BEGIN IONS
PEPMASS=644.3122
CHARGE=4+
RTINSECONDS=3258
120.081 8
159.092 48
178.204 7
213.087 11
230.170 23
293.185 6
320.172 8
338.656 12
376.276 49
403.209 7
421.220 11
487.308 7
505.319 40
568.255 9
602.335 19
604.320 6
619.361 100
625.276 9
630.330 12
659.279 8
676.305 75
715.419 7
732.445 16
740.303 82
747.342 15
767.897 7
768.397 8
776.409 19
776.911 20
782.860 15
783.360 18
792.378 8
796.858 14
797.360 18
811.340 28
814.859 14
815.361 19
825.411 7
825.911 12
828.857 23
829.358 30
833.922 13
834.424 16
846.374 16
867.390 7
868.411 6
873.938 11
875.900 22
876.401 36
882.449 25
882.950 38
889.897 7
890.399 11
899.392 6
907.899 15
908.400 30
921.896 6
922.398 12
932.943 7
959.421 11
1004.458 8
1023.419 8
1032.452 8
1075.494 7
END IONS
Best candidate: RYTM(ox)GDAPDFDRSQWLNEK(tmt)
Match probability: 99%
Runners-up: none
Modifications: oxidation on M4 and a TMT 6/10/11-plex tag on K19; Monoisotopic mass: 2573.2172 Da; Precursor error: +1.0 ppm; Share of listed intensity explained: 73%; Bond coverage: 13 of 18; Measured neutral mass: 2573.220 Da; Residues whose order the peaks leave open: R1-Y2, F10-Q14
Marked peaks: 120.081 [immonium F], 159.092 [immonium W], 213.087 [internal-PD], 230.170 [tag ion], 320.172 [b2], 376.276 [y1], 403.209 [b3-H2O], 421.220 [b3], 487.308 [y2-H2O], 505.319 [y2], 568.255 [b4], 602.335 [y3-NH3], 619.361 [y3], 625.276 [b5], 676.305 [b6-CH4SO], 715.419 [y4-NH3], 732.445 [y4], 740.303 [b6], 747.342 [b7-CH4SO], 767.897 [y10-NH3^2], 768.397 [y10-NH3^2 M+1], 776.409 [y10^2], 776.911 [y10^2 M+1], 811.340 [b7], 825.411 [y11-NH3^2], 825.911 [y11-NH3^2 M+1], 828.857 [b14^2], 829.358 [b14^2 M+1], 833.922 [y11^2], 834.424 [y11^2 M+1], 873.938 [y12-NH3^2], 882.449 [y12^2], 882.950 [y12^2 M+1], 908.400 [b8], 921.896 [b15^2], 922.398 [b15^2 M+1], 959.421 [b9-CH4SO], 1023.419 [b9]

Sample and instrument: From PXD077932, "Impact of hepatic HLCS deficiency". The sample was prepared from Mus musculus. Sample details: run type: fraction series; material: liver; genotype: Hlcs floxed; time: 24 h fasted; tmt mix: eGFP-injected control and iCre-injected Hlcs liver knockout; fraction: 20. Digested with trypsin. The peptide ions were fragmented by HCD; the mass spectrometer was Orbitrap Fusion Lumos.